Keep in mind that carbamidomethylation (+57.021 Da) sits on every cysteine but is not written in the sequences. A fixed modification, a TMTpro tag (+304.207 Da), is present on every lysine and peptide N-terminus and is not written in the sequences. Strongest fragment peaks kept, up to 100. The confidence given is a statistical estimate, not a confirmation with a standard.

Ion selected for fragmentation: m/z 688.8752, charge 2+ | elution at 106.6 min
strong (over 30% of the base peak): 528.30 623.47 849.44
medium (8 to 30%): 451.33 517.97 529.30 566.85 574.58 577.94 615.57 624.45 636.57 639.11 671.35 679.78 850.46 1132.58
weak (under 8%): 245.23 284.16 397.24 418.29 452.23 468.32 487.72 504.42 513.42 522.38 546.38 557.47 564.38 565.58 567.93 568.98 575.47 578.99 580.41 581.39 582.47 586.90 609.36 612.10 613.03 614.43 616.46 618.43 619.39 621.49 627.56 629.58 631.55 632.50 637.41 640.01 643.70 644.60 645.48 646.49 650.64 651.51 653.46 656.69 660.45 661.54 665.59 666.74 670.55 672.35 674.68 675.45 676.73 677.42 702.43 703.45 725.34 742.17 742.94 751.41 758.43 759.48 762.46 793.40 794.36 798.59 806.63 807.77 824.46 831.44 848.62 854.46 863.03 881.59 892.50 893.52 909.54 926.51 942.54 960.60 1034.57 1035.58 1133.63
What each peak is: 245.23 y2 +LL | 528.30 y5 +PGE | 675.45 y6 +F | 762.46 y7 +S | 468.32 b1 +Y | 702.43 b3 +FS | 849.44 b4 +F | 1132.58 b7 +PGE | 831.44 b4-18 | 679.78 p-18^2 | 529.30 y5 iso1 | 703.45 b3 iso1 | 850.46 b4 iso1 | 1133.63 b7 iso1
Candidates:
1. YFSFPGELL	0.98
Molecular formula: C62[13C]7H98N10[15N]2O17
Calculated mass: 1375.7348 Da
Error: +0.7 ppm
Intensity explained: 29%
Bonds covered: 5 of 8
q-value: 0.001

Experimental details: Sample from Homo sapiens. Experimental condition: material: retina (macular punch inferior to fovea); mixed in multiplex: post-mortem interval 12 h and 18 h, 7 donors; fraction: high pH fraction 29% acetonitrile. The protease used was trypsin. Which instrument and fragmentation? Orbitrap Eclipse and CID. The fragment scans are low resolution (about ±0.5 m/z).